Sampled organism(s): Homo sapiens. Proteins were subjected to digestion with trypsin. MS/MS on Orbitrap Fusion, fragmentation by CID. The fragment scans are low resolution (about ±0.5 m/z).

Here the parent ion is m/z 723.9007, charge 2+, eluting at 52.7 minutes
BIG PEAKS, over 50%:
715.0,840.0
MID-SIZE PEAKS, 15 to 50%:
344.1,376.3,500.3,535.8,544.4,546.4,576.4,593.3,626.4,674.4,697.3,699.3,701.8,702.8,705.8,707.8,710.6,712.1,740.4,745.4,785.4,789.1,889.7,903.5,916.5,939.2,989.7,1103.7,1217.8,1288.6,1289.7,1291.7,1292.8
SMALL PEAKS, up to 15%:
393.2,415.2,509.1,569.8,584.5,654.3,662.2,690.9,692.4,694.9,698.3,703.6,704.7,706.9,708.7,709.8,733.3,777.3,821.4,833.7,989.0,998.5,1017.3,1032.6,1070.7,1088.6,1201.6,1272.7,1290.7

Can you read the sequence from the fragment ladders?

Precursor: m/z 723.9007; charge: 2+; neutral mass: 1445.787 Da.

y series, C-terminal residue first, counted from water plus a proton (19.018):
y 662.2: +643.2 = a gap of unknown composition
y 733.3: +71.1 = A
y 903.5: +170.2 = a mass that would fit A + V, or G + L/I
y 1032.6: +129.1 = E
y 1103.7: +71.1 = A
The last y ion falls 343.1 short of MH+, which corresponds to N with the terminal +229.16

Reading the b ions from the N-terminus, with a proton (1.007) as the start:
b1 344.1: +343.1 = N with the terminal +229.16
b2 415.2: +71.1 = A
b3 544.4: +129.2 = E
b5 785.4: +241.0 = a mass that would fit L/I + Q
b6 916.5: +131.1 = M
b8 1088.6: +172.1 = a mass that would fit A + T, or D + G
b9 1201.6: +113.0 = L/I
b10 1272.7: +71.1 = A
Last b ion to MH+ minus water: 156.1 = R

Partial sequence: (+229.16)-NAE[170.2]AM[172.1]LAR. Read L as L or I.

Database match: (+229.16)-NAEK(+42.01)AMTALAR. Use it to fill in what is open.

- K(+42.01): calculated 170.106, observed 170.2
- TA: calculated 172.085, observed 172.1
Whole peptide: calculated 1445.786 Da, measured 1445.787.

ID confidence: 99%
Fragment matches:
  344.1 b1
  415.2 b2
  544.4 b3
  662.2 y6
  697.3 b4-NH3
  715.0 precursor-H2O(2+)
  733.3 y7
  785.4 b5
  903.5 y8
  916.5 b6
  1032.6 y9
  1088.6 b8
  1103.7 y10
  1201.6 b9
  1272.7 b10